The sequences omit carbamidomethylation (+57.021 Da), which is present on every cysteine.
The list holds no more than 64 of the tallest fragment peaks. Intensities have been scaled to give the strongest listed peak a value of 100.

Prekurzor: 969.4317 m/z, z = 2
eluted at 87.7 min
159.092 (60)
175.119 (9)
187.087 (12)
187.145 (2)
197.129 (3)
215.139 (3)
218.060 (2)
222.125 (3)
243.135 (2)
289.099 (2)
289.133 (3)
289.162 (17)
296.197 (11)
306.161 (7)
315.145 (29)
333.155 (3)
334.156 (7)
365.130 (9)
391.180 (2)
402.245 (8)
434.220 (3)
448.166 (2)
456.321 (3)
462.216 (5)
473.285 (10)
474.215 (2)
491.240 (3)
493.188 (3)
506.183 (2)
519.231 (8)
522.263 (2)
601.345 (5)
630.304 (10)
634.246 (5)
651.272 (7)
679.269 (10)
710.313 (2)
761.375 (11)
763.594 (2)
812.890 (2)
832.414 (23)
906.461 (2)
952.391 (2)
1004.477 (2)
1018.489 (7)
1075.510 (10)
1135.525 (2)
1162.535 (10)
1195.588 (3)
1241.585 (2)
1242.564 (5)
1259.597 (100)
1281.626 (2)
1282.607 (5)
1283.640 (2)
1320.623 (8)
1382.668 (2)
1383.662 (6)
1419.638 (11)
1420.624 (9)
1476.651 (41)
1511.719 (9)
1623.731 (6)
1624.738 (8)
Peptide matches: {"GAWFGCPSGWACQAINR": "near certain"}
Modified residues: only the fixed ones
Precursor error: +1.4 ppm
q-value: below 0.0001
Protein match: Substrate-binding region of ABC-type glycine betaine transport system (Pden_3856, A1B8S8)
Observed mass: 1936.849 Da
Interpreted peaks: 175.119 [y1], 289.162 [y2], 402.245 [y3], 473.285 [y4], 601.345 [y5], 761.375 [y6], 832.414 [y7], 1018.489 [y8], 1075.510 [y9], 1162.535 [y10], 1259.597 [y11], 630.304 [y11++], 1419.638 [y12], 710.313 [y12++], 1476.651 [y13], 1623.731 [y14], 315.145 [b3], 462.216 [b4], 519.231 [b5], 679.269 [b6], 1241.585 [y11-H2O], 1242.564 [y11-NH3], 434.220 [a4], 491.240 [a5], 651.272 [a6], 218.060 [internal-GC], 289.099 [internal-CQ], 306.161 [internal-WF-CO], 334.156 [internal-WF], 365.130 [internal-FGC], 391.180 [internal-WFG], 159.092 [W immonium], 1624.738 [y14 13C]

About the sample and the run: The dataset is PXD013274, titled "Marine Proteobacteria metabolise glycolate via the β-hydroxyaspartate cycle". Derived from Paracoccus denitrificans PD1222. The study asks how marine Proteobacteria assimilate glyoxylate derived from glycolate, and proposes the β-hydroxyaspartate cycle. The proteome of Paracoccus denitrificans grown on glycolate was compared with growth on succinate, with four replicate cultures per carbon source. Sample conditions: strain: PD1222; material: cells; time: mid-exponential phase; extract: SDS lysate, tryptic peptides (SP3). The proteins were cleaved with trypsin. Tandem mass spectra were obtained on Q Exactive.